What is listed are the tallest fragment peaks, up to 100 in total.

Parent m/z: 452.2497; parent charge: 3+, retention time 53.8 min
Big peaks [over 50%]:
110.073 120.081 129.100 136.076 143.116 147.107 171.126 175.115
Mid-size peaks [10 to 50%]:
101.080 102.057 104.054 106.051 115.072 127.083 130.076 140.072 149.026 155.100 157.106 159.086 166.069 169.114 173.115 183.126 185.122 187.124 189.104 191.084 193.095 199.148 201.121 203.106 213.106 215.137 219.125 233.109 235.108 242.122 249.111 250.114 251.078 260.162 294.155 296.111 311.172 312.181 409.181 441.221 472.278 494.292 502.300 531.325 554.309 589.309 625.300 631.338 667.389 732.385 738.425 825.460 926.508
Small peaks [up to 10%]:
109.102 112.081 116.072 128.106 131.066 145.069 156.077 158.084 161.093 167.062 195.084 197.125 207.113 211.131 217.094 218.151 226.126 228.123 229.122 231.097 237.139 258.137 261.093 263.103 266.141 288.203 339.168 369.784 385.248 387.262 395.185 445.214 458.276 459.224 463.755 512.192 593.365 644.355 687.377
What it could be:
* ETVVTSALIEHR	fairly confident, 90%
Formula: C58H99N17O20 | Precursor error: +1.5 ppm | Matched intensity: 13% | Neutral mass: 1353.727 Da | Order not fixed by the main ion series: E1-T2, H11-R12
Ion assignments: H immonium = 110.073, a2 = 203.106, b2 = 231.097, y2 = 312.181, y3 = 441.221, y8++ = 463.755, y4 = 554.309, y5 = 667.389, y6 = 738.425, y7 = 825.460, y8 = 926.508

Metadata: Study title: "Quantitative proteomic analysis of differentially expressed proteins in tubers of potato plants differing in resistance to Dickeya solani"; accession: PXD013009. Sample species: Solanum tuberosum. The sample: material: tuber tissue. Digestion of the proteins employed trypsin. Instrument used: Q Exactive.